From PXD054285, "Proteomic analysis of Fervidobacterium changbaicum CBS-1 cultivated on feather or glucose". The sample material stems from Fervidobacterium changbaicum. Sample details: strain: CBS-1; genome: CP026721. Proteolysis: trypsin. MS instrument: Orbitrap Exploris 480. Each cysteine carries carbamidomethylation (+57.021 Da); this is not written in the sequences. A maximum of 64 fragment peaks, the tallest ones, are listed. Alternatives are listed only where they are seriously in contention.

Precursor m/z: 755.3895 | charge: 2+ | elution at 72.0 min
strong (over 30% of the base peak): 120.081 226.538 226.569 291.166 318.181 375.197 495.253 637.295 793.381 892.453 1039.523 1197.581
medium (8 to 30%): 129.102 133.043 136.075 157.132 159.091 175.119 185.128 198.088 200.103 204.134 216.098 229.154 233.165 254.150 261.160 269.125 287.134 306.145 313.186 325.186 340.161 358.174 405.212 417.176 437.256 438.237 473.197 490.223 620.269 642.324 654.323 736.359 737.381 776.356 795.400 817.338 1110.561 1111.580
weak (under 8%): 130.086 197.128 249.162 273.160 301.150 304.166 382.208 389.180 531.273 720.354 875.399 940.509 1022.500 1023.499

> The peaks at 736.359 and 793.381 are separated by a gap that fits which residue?
Delta = 57.022; match: glycine (G) (residue mass 57.021).

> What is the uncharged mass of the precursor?
Neutral mass = 2 × (m/z − 1.00728) = 1508.764 Da.

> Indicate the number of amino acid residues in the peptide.
Length: 15 residues.

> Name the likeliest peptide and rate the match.
LAQSAFVGVFDGNGK, probability 0.99

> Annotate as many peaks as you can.
120.081 [immonium F], 129.102 [y1-H2O], 130.086 [y1-NH3], 157.132 [a2], 185.128 [b2], 198.088 [QS-H2O internal], 200.103 [AQ internal], 204.134 [y2], 216.098 [QS internal], 269.125 [AQS-H2O internal], 287.134 [AQS internal], 301.150 [y3-NH3], 304.166 [FVG internal], 306.145 [SAF internal], 313.186 [b3], 318.181 [y3], 358.174 [y4-NH3], 375.197 [y4], 382.208 [b4-H2O], 405.212 [SAFV internal], 473.197 [y5-NH3], 490.223 [y5], 620.269 [y6-NH3], 637.295 [y6], 654.323 [y13-H2O++], 736.359 [y7], 776.356 [y8-NH3], 793.381 [y8], 892.453 [y9], 1022.500 [y10-NH3], 1023.499 [y10-NH3 M+1], 1039.523 [y10], 1110.561 [y11], 1197.581 [y12]

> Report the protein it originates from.
GLUG domain-containing protein (CBS1_07545, A0ABX5QT97), residues 470 to 484.

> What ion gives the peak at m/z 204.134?
m/z 204.134, ion y2, the last 2 residues (GK), charge 1+.